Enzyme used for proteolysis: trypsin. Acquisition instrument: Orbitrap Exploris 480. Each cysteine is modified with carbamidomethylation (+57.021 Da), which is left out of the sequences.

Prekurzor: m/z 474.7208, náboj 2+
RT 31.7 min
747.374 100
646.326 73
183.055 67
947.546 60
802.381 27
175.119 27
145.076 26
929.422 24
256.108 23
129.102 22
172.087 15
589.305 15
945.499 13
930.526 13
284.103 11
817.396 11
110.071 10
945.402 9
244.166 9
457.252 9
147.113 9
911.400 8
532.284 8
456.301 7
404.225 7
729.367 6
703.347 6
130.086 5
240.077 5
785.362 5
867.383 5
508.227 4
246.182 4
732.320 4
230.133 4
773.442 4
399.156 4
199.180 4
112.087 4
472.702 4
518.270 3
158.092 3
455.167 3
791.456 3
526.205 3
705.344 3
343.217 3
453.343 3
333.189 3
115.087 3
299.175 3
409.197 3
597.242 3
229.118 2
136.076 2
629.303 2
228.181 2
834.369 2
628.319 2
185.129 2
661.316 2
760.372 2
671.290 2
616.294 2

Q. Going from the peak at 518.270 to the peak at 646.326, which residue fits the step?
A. Here the gap is 128.056, a match for glutamine (Q) with its residue mass of 128.059.

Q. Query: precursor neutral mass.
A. 947.427 Da, found by subtracting 1.00728 from the m/z and multiplying the difference by 2.

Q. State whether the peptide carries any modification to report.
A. No.

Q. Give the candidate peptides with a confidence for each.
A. {"MGNQHAYK": 0.99}

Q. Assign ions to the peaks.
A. y1 +K (147.113) | y4 +HAY (518.270) | y5 +Q (646.326) | y6 +N (760.372) | y7 +G (817.396) | y7^2 (409.197) | y1-H2O (129.102) | y1-NH3 (130.086) | y5-NH3 (629.303) | H immonium (110.071) | Y immonium (136.076)

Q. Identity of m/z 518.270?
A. mz=518.270; ion=y4; description=the last 4 residues (HAYK), charge 1+

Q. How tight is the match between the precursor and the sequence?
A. Expected m/z 474.7214; deviation -1.4 ppm.

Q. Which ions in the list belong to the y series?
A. y1, y4, y5, y6 and y7.